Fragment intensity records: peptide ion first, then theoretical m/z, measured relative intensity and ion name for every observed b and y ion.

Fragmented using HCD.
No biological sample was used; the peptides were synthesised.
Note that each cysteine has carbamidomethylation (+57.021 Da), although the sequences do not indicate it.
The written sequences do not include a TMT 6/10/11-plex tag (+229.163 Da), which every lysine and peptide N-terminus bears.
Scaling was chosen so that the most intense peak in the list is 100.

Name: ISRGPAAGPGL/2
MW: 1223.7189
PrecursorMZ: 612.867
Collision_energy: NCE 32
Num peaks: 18
189.123 6 y2
286.176 100 y3
343.198 60 y4
343.254 31 b1
406.253 20 b6(2+)
414.235 14 y5
430.286 6 b2
441.772 26 b7(2+)
470.282 46 b8(2+)
518.809 31 b9(2+)
547.319 63 b10(2+)
582.325 14 y7
586.387 20 b3
639.346 11 y8
643.409 11 b4
811.499 11 b6
882.479 49 y10
939.557 26 b8

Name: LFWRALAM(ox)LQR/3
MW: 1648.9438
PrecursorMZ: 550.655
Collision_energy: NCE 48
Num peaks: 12
175.119 100 y1
303.178 13 y2
343.254 73 b1
416.262 22 y3
416.755 34 b4(2+)
452.274 17 b5(2+)
490.323 73 b2
508.816 22 b6(2+)
544.334 43 b7(2+)
674.394 4 b9(2+)
676.402 19 b3
832.503 5 b4

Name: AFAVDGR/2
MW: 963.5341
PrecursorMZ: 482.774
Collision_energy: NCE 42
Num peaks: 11
175.119 26 y1
232.140 100 y2
301.207 19 b1
347.167 3 y3
446.236 2 y4
448.276 23 b2
517.273 3 y5
519.313 32 b3
618.381 8 b4
664.341 4 y6
733.408 13 b5

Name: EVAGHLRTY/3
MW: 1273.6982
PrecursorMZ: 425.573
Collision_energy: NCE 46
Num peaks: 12
182.081 5 y1
283.129 6 y2
345.190 1 y5(2+)
359.213 100 b1
439.230 7 y3
458.281 48 b2
529.318 24 b3
552.314 19 y4
586.340 19 b4
689.373 2 y5
746.394 2 y6
817.432 2 y7

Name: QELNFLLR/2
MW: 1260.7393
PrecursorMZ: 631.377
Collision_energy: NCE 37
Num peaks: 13
175.119 100 y1
288.203 11 y2
358.229 14 b1
401.287 3 y3
487.271 21 b2
548.355 5 y4
600.355 13 b3
662.398 7 y5
714.398 38 b4
775.482 12 y6
861.467 35 b5
904.525 12 y7
974.551 19 b6

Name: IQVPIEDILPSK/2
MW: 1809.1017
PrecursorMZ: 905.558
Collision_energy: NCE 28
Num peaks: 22
343.254 25 b1
376.276 9 y1
463.308 1 y2
471.313 39 b2
560.361 82 y3
570.381 100 b3
620.871 3 y9(2+)
667.434 2 b4
673.445 13 y4
780.518 6 b5
786.529 26 y5
901.556 9 y6
909.561 9 b6
1024.588 23 b7
1030.598 5 y7
1137.672 13 b8
1143.682 1 y8
1240.735 74 y9
1250.756 32 b9
1339.803 8 y10
1434.841 1 b11
1467.862 7 y11

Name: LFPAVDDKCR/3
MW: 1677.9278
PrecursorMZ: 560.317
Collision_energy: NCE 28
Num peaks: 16
175.119 10 y1
335.150 2 y2
343.254 15 b1
346.707 100 y3(2+)
404.221 99 y4(2+)
461.734 5 y5(2+)
490.323 19 b2
511.269 2 y6(2+)
595.313 19 y8(2+)
658.413 9 b4
668.848 14 y9(2+)
672.900 8 b8(2+)
752.915 8 b9(2+)
757.481 2 b5
872.508 16 b6
987.535 10 b7

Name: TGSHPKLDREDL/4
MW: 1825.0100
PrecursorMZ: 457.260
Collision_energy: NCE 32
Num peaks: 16
132.102 1 y1
306.669 12 b4(2+)
331.218 1 b1
356.219 5 b6(3+)
388.239 6 b2
393.913 1 b7(3+)
405.570 18 y8(3+)
432.255 2 b8(3+)
451.256 1 y9(3+)
475.271 44 b3
532.273 4 y4
559.324 16 y7(2+)
607.851 100 y8(2+)
612.330 15 b4
647.299 6 y5
760.384 9 y6

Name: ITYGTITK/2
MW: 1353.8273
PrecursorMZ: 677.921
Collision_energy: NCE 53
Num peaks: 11
343.254 100 b1
376.276 38 y1
444.302 50 b2
477.323 30 y2
590.407 4 y3
607.365 12 b3
664.387 21 b4
691.455 2 y4
748.477 2 y5
765.434 5 b5
911.540 2 y6

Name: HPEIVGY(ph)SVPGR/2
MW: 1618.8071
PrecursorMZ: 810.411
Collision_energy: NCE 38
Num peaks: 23
175.119 17 y1
232.140 2 y2
329.193 49 y3
367.229 100 b1
428.262 5 y4
431.753 2 b6(2+)
464.282 1 b2
515.294 4 y5
553.268 2 b7(2+)
593.324 14 b3
596.784 1 b8(2+)
627.300 1 y11(2+)
706.409 9 b4
758.323 2 y6
805.477 7 b5
815.345 11 y7
862.498 2 b6
914.413 9 y8
1027.497 10 y9
1192.560 2 b8
1253.593 69 y11
1291.629 2 b9
1445.703 2 b11

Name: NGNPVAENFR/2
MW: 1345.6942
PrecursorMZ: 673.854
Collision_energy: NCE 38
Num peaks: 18
175.119 73 y1
322.187 11 y2
344.213 27 b1
368.193 2 y6(2+)
401.235 20 b2
436.230 32 y3
515.278 100 b3
565.273 6 y4
612.330 15 b4
636.310 12 y5
711.399 30 b5
735.378 5 y6
782.436 16 b6
832.431 43 y7
911.478 19 b7
946.474 7 y8
1003.496 18 y9
1025.521 13 b8

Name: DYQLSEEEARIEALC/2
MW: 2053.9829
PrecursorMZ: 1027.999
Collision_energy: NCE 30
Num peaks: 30
179.048 33 y1
292.133 21 y2
345.197 100 b1
363.170 5 y3
492.212 2 y4
508.260 34 b2
605.296 2 y5
636.319 56 b3
725.854 30 b10(2+)
749.403 36 b4
761.397 7 y6
774.372 3 y13(2+)
782.396 7 b11(2+)
832.435 44 y7
836.435 15 b5
846.918 61 b12(2+)
882.436 54 b13(2+)
938.978 90 b14(2+)
961.477 14 y8
965.478 19 b6
1090.520 14 y9
1094.520 15 b7
1219.562 7 y10
1223.563 18 b8
1294.600 5 b9
1306.594 21 y11
1419.678 15 y12
1547.737 7 y13
1692.828 1 b12
1710.800 11 y14

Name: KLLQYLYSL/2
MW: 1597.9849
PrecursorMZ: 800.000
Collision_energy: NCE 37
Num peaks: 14
132.102 2 y1
219.134 10 y2
382.197 1 y3
471.331 100 b4(2+)
552.863 96 b5(2+)
587.428 9 b1
609.405 46 b6(2+)
690.936 7 b7(2+)
700.512 6 b2
734.452 2 b8(2+)
813.596 7 b3
941.655 11 b4
1104.718 7 b5
1217.802 3 b6